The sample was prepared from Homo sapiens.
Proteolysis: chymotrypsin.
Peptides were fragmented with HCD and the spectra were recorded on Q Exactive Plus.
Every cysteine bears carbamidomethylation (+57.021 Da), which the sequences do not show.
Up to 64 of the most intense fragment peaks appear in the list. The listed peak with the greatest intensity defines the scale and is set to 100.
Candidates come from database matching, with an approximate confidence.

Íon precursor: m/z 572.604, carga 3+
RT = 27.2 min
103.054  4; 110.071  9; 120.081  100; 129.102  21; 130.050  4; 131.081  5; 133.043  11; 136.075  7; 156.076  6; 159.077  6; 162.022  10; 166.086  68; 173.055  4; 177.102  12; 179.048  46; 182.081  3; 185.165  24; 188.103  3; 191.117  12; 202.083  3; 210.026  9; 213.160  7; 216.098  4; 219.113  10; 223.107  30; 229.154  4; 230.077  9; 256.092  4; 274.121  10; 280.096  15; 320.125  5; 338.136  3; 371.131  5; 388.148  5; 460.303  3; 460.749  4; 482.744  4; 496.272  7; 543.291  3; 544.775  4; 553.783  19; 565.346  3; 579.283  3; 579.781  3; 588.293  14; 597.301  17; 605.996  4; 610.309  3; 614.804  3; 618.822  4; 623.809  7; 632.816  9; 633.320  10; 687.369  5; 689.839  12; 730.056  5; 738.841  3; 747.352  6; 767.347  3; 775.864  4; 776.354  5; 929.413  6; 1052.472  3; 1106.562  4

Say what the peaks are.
[(166.086, "y(1) +F"), (223.107, "y(2) +G"), (338.136, "y(3) +D"), (213.160, "b(2) +VL"), (565.346, "b(5) +KHS"), (460.749, "b(9)^2"), (496.272, "b(10)^2 +A"), (1106.562, "b(11) +D"), (553.783, "b(11)^2"), (597.301, "b(12)^2 +S"), (632.816, "b(13)^2 +A"), (689.839, "b(14)^2 +N"), (747.352, "b(15)^2 +D"), (775.864, "b(16)^2 +G"), (320.125, "y(3)-18"), (460.303, "b(4)-18"), (544.775, "b(11)-18^2"), (588.293, "b(12)-18^2"), (623.809, "b(13)-18^2"), (738.841, "b(15)-17^2"), (767.347, "b(16)-17^2"), (185.165, "a(2)"), (131.081, "internal SA-28"), (159.077, "internal SA"), (173.055, "internal DG"), (202.083, "internal NS"), (230.077, "internal ND"), (388.148, "internal NSAD"), (110.071, "Imm-H"), (120.081, "Imm-F"), (633.320, "b(13)^2+i")]

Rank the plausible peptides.
- VLKHSGPNSADSANDGF (very high)

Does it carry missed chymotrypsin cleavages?
Cleavage did not occur after L2; the total is 1.

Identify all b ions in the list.
b2, b5, b9, b10, b11, b12, b13, b14, b15 and b16.

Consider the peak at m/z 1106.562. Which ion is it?
That's b(11) at m/z 1106.562, in other words the first 11 residues (VLKHSGPNSAD), charge 1+.